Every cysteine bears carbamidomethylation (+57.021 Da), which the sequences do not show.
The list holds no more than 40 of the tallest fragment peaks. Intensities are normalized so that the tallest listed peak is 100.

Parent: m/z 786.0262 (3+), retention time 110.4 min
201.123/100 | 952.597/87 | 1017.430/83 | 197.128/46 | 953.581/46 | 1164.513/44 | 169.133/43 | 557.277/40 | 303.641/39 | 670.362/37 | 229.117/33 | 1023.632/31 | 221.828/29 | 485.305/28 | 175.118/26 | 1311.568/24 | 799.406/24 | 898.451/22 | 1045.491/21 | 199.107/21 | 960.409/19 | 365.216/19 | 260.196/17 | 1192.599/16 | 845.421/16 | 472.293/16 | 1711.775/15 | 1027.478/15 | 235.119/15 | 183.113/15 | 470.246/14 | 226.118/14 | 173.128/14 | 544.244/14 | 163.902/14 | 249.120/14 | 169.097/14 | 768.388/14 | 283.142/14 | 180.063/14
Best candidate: unassigned
Precursor neutral mass: 2355.057 Da

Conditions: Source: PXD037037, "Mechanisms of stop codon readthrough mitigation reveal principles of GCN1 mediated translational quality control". The study's record names Caenorhabditis elegans and Homo sapiens. Proteins were subjected to digestion with trypsin. Fragmentation: HCD; instrument: Q Exactive HF.